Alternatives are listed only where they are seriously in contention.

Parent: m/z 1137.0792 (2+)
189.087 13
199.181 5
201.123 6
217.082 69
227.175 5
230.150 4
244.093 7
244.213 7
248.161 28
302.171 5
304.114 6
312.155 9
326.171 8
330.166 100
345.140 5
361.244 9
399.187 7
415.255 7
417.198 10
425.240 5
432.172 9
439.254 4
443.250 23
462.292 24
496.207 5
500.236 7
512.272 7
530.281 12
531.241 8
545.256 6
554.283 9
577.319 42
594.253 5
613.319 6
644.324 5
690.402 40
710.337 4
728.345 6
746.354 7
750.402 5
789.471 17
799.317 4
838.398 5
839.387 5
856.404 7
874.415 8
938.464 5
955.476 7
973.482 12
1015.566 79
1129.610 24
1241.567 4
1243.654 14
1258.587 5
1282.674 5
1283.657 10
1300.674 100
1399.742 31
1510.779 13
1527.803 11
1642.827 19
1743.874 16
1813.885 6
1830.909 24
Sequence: SELLSTDQVGNNPEVIDTITK
Assignment confidence: 0.99
Modified residues: none; Chemical formula: C96H161N25O38; Monoisotopic mass: 2272.1434 Da; Precursor error: +0.2 ppm; Source protein: Nuclear pore protein (EHI_021460, C4M060); Protein positions: 495-515; Residues whose order the peaks leave open: S1-E2, P13-E14, T20-K21
Fragment annotation:
189.087 13 a2
199.181 5 LL-CO internal
201.123 6 LS internal
217.082 69 b2
227.175 5 LL internal
230.150 4 y2-H2O
244.093 7 DQ internal
244.213 7 ?
248.161 28 y2
302.171 5 a3
304.114 6 STD internal
312.155 9 b3-H2O
326.171 8 PEV internal
330.166 100 b3
345.140 5 TDQ internal
361.244 9 y3
399.187 7 ?
415.255 7 a4
417.198 10 LSTD internal
425.240 5 b4-H2O
432.172 9 STDQ internal
439.254 4 PEVI internal
443.250 23 b4
462.292 24 y4
496.207 5 ?
500.236 7 ?
512.272 7 b5-H2O
530.281 12 b5
531.241 8 ?
545.256 6 ?
554.283 9 PEVID internal
577.319 42 y5
594.253 5 ?
613.319 6 b6-H2O
644.324 5 ?
690.402 40 y6
710.337 4 ?
728.345 6 b7-H2O
746.354 7 b7
750.402 5 ?
789.471 17 y7
799.317 4 ?
838.398 5 ?
839.387 5 ?
856.404 7 b8-H2O
874.415 8 b8
938.464 5 ?
955.476 7 b9-H2O
973.482 12 b9
1015.566 79 y9
1129.610 24 y10
1241.567 4 b12-NH3
1243.654 14 y11
1258.587 5 b12
1282.674 5 y12-H2O
1283.657 10 y12-NH3
1300.674 100 y12
1399.742 31 y13
1510.779 13 y14-NH3
1527.803 11 y14
1642.827 19 y15
1743.874 16 y16
1813.885 6 y17-NH3
1830.909 24 y17

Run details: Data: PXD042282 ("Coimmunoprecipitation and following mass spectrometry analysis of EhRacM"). The material is from Entamoeba histolytica HM-1:IMSS. Recorded for this sample: strain: HM-1:IMSS; material: trophozoites; genotype: empty vector (pEhEx-HA mock); treatment: DSP crosslinking; medium: BIS medium; extract: anti-HA co-immunoprecipitation eluate. The digesting enzyme was trypsin. The instrument used was Orbitrap Fusion Lumos.